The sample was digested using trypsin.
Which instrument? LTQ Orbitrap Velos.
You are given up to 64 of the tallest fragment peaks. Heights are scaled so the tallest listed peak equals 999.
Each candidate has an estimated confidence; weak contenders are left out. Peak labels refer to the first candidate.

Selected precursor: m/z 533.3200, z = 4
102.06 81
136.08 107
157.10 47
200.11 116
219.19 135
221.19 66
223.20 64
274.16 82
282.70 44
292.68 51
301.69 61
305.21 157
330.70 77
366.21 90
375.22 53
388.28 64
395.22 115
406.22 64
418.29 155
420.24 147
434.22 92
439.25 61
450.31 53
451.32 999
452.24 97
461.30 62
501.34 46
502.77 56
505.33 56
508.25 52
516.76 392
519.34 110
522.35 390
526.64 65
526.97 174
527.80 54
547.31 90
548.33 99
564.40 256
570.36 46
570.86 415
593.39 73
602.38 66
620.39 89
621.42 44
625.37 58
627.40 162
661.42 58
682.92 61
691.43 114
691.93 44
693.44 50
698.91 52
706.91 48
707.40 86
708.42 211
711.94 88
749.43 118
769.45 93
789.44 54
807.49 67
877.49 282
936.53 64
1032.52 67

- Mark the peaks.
  y1	451.32
y2	522.35
y3	593.39
y4	708.42
y5 2+	570.86
y6 2+	627.40
y7 2+	691.43
b1	418.29
b2	519.34
b3	620.39
b4	749.43
b5	877.49
b7 2+	711.94
b8 2+	769.45
y2-NH3	505.33
y7-NH3 2+	682.92
b3-H2O	602.38
imm E	102.06
tag ion	305.21

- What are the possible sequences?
  [iTRAQ8plex]-LTTEQIK[iTRAQ8plex]DAAK[iTRAQ8plex]
Probability correct: 90%

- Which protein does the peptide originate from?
  Uncharacterized protein (PTTT1_LOCUS22563, A0A8J9X3V6), residues 214 to 224.

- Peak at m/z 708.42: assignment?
  m/z 708.42 is labelled y4, which refers to the last 4 residues (DAAK), charge 1+.

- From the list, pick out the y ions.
  y1, y2, y3, y4, y5, y6 and y7.

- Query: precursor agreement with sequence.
  That is an error of -14.8 ppm, since the calculated m/z is 533.3279.